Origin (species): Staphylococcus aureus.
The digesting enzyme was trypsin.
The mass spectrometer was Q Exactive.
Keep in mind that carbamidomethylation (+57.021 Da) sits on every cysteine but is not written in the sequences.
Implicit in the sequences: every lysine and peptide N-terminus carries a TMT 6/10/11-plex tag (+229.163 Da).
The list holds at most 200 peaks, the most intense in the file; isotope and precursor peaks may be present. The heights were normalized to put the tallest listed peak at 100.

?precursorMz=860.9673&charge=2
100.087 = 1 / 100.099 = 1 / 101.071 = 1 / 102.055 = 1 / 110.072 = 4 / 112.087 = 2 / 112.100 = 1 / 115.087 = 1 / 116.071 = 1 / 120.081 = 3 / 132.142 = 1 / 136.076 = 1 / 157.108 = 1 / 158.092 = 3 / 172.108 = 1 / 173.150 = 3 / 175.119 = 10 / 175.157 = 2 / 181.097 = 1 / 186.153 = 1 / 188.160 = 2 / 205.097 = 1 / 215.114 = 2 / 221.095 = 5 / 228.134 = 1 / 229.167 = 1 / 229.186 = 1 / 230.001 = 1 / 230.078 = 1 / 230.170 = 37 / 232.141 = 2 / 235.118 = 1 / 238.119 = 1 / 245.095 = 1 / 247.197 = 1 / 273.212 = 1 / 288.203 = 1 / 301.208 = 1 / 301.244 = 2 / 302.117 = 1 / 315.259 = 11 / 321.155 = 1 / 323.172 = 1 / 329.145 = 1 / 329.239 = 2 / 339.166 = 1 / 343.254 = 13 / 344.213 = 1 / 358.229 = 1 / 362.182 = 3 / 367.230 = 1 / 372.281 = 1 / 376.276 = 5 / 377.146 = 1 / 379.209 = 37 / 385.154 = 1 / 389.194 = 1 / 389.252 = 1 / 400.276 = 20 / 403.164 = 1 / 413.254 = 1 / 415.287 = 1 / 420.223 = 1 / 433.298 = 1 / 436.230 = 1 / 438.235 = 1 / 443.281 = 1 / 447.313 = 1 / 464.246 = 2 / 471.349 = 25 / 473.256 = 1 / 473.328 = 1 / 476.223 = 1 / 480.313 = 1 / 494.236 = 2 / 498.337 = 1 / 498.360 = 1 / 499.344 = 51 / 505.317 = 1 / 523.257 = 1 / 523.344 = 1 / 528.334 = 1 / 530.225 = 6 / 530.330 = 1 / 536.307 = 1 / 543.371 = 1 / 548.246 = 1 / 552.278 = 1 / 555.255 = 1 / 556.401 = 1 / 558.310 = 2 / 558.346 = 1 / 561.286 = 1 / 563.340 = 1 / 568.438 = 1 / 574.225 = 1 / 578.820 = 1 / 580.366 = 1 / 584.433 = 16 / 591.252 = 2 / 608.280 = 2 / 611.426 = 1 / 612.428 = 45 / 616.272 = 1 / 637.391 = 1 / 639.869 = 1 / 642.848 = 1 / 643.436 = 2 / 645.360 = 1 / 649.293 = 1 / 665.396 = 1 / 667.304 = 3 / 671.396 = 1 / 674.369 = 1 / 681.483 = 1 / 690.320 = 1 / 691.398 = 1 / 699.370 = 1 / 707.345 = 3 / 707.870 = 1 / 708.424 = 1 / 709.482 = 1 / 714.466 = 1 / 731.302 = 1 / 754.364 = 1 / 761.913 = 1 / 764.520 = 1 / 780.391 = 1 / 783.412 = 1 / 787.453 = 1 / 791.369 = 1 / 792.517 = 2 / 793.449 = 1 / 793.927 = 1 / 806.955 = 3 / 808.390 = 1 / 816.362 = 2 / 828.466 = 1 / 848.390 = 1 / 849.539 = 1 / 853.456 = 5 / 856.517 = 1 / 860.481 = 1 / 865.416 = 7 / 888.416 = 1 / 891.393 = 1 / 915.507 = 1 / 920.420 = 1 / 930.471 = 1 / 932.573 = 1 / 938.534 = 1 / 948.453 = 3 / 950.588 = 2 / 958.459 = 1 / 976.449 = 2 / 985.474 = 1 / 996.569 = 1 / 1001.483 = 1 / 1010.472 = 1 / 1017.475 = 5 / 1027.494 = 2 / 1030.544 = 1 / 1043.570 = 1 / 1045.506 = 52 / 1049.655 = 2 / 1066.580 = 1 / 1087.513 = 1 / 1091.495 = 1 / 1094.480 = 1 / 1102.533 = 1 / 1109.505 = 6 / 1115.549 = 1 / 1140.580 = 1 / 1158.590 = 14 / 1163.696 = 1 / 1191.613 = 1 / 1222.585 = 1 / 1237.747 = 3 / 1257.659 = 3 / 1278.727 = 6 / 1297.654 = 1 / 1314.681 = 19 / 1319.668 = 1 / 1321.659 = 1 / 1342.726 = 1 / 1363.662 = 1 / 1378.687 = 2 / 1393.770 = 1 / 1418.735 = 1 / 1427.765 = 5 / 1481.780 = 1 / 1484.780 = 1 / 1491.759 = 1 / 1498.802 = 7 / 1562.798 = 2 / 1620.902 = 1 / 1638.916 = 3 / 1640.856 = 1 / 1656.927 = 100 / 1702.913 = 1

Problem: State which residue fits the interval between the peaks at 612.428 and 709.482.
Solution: Difference 97.054, in line with proline (P) (residue mass 97.053).

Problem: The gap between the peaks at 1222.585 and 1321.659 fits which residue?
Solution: The residue mass of valine (V) is 99.068, which matches the gap of 99.074.

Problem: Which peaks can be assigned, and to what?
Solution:
112.09 → R-NH3 immonium
120.08 → F immonium
157.11 → y1-H2O
158.09 → y1-NH3
175.12 → y1
205.10 → internal FG
215.11 → y2-NH3
230.08 → internal ND
230.17 → tag ion
232.14 → y2
245.10 → internal PM[Oxidation]
302.12 → internal PM[Oxidation]G
315.26 → a1
329.15 → internal VND
343.25 → b1
362.18 → y3-NH3
372.28 → a2
377.15 → internal NDF
379.21 → y3
400.28 → b2
403.16 → internal PM[Oxidation]GT
471.35 → a3
476.22 → y4-H2O
494.24 → y4
499.34 → b3
523.26 → y10-CH4SO++
555.26 → y10++
584.43 → a4
591.25 → y5-NH3
608.28 → y5
612.43 → b4
616.27 → internal PM[Oxidation]GTVN
681.48 → a5
690.32 → y6-NH3
707.35 → y6
709.48 → b5
791.37 → y7-NH3
792.52 → b6-CH4SO
808.39 → y7
848.39 → y8-NH3
849.54 → b7-CH4SO
856.52 → b6
865.42 → y8
948.45 → y9-CH4SO
950.59 → b8-CH4SO
996.57 → b8-H2O
1045.51 → y10-CH4SO
1049.66 → b9-CH4SO
1091.50 → y10-H2O
1109.51 → y10
1158.59 → y11-CH4SO
1163.70 → b10-CH4SO
1222.59 → y11
1257.66 → y12-CH4SO
1278.73 → b11-CH4SO
1314.68 → y13-CH4SO
1321.66 → y12
1342.73 → b11
1378.69 → y13

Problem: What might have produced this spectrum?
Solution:
1) LGVIPM[Oxidation]GTVNDFGR, secure, 99%

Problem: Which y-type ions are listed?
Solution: y1, y2, y3, y4, y5, y6, y7, y8, y10, y11, y12 and y13.

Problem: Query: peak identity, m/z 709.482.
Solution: m/z 709.482 is due to b5, that is, the first 5 residues (LGVIP), charge 1+.

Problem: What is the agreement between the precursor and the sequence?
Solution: The m/z should be 860.9663 in theory, so the error is +1.1 ppm.

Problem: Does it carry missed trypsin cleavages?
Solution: None.